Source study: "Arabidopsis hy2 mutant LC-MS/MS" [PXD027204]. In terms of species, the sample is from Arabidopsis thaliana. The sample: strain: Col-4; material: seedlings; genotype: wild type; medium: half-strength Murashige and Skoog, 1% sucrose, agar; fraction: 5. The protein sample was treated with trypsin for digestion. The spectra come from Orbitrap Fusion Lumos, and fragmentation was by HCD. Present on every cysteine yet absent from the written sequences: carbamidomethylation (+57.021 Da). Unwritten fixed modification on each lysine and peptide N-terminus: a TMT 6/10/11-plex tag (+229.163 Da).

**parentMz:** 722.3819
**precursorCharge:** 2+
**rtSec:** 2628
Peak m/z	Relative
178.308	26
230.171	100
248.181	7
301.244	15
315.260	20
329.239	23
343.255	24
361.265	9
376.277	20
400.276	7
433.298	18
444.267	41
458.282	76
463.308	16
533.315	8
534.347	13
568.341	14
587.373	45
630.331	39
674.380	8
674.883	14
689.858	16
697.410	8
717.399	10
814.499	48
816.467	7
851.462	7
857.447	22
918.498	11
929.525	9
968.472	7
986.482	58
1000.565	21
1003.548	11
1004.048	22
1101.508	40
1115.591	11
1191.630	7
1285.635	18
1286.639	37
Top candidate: IN[Deamidated]ECYTGK (0.99)
Mods: deamidation on N2
Formula: C57[13C]8H104N12[15N]2O20S
Error: +0.8 ppm
Bonds covered: 7 of 7
Stretches of unproven order: none
Fragment annotation:
  230.171 cleaved tag
  458.282 b2+
  986.482 y6+
  1101.508 y7+
  343.255 b1+
  857.447 y5+
  315.260 a1+
  376.277 y1+
  433.298 y2+
  534.347 y3+
  697.410 y4+
  968.472 y6-H2O+